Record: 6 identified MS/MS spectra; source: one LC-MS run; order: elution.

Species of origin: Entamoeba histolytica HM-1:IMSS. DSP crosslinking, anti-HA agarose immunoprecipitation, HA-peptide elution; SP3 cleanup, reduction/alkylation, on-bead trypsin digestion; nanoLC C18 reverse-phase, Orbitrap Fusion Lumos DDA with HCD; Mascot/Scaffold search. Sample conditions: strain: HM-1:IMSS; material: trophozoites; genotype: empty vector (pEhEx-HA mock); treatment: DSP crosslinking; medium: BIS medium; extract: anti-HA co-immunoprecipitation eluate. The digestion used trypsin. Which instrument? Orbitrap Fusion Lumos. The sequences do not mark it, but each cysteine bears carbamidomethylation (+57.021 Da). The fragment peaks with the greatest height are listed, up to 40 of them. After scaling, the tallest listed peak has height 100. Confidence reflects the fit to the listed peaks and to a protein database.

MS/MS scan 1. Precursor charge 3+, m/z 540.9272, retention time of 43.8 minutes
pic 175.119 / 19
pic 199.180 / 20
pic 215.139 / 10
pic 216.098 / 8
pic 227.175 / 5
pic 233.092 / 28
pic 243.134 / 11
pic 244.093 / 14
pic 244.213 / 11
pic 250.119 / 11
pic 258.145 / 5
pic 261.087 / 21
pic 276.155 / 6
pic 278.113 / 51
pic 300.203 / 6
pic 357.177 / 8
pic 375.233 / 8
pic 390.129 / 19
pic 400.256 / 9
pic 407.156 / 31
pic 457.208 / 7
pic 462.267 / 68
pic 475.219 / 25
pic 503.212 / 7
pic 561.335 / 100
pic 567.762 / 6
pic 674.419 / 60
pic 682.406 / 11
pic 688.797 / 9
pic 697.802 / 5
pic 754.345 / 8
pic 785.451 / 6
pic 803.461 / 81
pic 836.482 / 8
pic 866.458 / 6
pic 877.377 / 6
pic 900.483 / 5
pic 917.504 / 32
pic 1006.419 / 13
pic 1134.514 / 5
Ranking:
* ILEMKEEEEDVEK 0.90
What each peak is:
  199.180 a2
  227.175 b2
  258.145 y2-18
  276.155 y2
  567.762 y9^2+
  688.797 y11-18^2+
  697.802 y11^2+
  754.345 y12^2+
  877.377 y7
  1006.419 y8
  1134.514 y9
Likely interfering peptide: YNELVSTVR, 2+, precursor 540.79. Ions: y1 175.119, b2 278.113, y3 375.233, b3 407.156, y4 462.267, y5 561.335, y6 674.419, y7 803.461, y8 917.504

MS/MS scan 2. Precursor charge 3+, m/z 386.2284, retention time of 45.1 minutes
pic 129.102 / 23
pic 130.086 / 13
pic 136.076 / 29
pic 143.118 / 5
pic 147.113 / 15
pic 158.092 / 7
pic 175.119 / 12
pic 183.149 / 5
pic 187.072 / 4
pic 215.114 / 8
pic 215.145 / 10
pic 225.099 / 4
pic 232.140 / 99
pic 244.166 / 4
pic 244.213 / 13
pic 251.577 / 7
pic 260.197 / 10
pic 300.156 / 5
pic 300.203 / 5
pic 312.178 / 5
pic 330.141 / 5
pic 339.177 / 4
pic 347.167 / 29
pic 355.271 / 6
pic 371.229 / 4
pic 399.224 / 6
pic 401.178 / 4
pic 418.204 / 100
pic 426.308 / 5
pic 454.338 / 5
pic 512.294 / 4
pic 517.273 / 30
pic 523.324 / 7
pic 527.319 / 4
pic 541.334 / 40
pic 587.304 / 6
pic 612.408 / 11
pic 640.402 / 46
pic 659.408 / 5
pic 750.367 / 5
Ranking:
* KLIADVVADGR 0.99
What each peak is:
  158.092 y1-17
  175.119 y1
  187.072 int AD
  215.114 y2-17
  232.140 y2
  300.156 int IAD
  330.141 y3-17
  347.167 y3
  355.271 b3
  399.224 int IADV
  401.178 y4-17
  418.204 y4
  426.308 b4
  517.273 y5
  523.324 b5-18
  541.334 b5
  612.408 a6
  640.402 b6

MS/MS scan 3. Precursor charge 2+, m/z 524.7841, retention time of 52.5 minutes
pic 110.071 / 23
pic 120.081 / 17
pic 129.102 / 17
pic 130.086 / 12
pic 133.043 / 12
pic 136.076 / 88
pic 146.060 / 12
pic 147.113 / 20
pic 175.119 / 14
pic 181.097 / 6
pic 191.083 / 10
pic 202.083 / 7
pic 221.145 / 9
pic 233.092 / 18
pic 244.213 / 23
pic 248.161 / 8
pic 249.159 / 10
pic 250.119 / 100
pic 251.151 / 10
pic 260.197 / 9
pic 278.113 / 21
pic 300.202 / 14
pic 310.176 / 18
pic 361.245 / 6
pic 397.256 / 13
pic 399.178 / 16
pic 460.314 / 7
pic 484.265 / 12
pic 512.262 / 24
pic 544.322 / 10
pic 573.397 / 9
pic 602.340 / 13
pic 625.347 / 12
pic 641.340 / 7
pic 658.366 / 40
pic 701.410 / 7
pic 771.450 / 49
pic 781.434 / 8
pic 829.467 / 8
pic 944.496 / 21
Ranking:
* NYINFHIK 0.99
What each peak is:
  110.071 imm H
  120.081 imm F
  129.102 y1-18
  130.086 y1-17
  136.076 imm Y
  147.113 y1
  250.119 a2
  251.151 int HI
  260.197 y2
  278.113 b2
  397.256 y3
  399.178 int NFH
  512.262 int INFH
  544.322 y4
  641.340 y5-17
  658.366 y5
  771.450 y6

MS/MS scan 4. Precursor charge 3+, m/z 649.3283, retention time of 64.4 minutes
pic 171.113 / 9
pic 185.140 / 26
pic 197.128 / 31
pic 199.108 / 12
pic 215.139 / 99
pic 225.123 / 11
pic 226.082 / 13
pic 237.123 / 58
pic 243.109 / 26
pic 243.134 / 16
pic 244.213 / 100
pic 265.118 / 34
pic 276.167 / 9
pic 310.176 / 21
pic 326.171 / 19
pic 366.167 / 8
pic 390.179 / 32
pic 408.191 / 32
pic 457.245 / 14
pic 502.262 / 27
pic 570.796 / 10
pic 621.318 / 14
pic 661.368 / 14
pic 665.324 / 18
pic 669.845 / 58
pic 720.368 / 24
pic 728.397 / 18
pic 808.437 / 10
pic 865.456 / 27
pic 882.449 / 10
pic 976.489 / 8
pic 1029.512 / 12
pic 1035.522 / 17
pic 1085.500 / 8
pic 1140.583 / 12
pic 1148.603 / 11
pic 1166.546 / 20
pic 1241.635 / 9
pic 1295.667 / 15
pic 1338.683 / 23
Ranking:
* EITYTPTFQHGTIFYK 0.99
What each peak is:
  171.113 int TP-28
  199.108 int TP
  215.139 a2
  225.123 b2-18
  237.123 int TY-28
  243.134 b2
  265.118 int TY
  310.176 y2
  326.171 b3-18
  366.167 int TYT
  457.245 y3
  570.796 y9^2+
  621.318 y10^2+
  669.845 y11^2+
  720.368 y12^2+
  728.397 y6
  865.456 y7
  976.489 y8-17
  1140.583 y9
  1241.635 y10
  1338.683 y11

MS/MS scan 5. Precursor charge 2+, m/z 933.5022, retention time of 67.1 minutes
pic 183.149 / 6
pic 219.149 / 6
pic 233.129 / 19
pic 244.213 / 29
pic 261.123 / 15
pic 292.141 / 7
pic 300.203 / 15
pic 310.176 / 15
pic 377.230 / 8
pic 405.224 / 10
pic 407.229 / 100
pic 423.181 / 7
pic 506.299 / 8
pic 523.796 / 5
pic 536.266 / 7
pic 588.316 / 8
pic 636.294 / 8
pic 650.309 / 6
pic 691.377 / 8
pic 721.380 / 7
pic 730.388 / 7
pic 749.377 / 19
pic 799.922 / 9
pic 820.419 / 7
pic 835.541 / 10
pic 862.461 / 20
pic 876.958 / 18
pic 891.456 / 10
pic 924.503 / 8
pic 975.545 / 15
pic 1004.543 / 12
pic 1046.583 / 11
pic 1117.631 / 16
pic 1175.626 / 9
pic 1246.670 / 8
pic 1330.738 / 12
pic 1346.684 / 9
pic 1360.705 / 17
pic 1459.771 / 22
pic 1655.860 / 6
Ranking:
* LPGHMNVLLAEANVPYK 0.99
What each peak is:
  183.149 a2
  233.129 int PY-28
  261.123 int PY
  292.141 int PGH
  310.176 y2
  377.230 a4
  405.224 b4
  407.229 y3
  423.181 int PGHM
  506.299 y4
  523.796 b10^2+
  536.266 b5
  588.316 b11^2+
  636.294 int PGHMNV
  650.309 b6
  691.377 y6
  721.380 b14-18^2+
  730.388 b14^2+
  749.377 b7
  799.922 y14^2+
  820.419 y7
  862.461 b8
  876.958 y16^2+
  891.456 y8
  924.503 p-18^2+
  975.545 b9
  1004.543 y9
  1046.583 b10
  1117.631 y10
  1175.626 b11
  1246.670 b12
  1330.738 y12
  1360.705 b13
  1459.771 b14
  1655.860 y15

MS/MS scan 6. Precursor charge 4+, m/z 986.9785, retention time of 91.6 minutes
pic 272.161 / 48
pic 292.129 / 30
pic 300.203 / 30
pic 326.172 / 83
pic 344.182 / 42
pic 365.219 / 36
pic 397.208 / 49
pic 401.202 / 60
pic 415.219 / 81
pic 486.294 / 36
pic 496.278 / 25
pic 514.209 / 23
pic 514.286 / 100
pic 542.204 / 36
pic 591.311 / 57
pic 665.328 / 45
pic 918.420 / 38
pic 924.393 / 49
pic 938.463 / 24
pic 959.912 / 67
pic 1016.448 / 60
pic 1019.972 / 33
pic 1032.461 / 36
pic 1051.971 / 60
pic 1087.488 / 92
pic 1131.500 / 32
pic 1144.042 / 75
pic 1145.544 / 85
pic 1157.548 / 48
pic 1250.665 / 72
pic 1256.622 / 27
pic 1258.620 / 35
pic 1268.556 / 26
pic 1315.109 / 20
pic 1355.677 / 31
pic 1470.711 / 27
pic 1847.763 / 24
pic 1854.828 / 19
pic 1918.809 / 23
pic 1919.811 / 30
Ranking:
* IETAVPIDFGTTADNLLAAIAGETYEHETM[+15.9949]YPEFAK 0.90
What each peak is:
  272.161 int TAV
  326.172 b3-18
  344.182 b3
  365.219 y3
  397.208 b4-18
  401.202 int ETAV
  415.219 b4
  486.294 a5
  496.278 b5-18
  514.286 b5
  591.311 y5
  924.393 y15^2+
  938.463 y8-64
  959.912 y16^2+
  1016.448 y17^2+
  1019.972 y18-64^2+
  1051.971 y18^2+
  1087.488 y19^2+
  1131.500 y9
  1144.042 y20^2+
  1268.556 y10
  1315.109 y23^2+
  1847.763 y15
  1918.809 y16
  1919.811 y16 isotope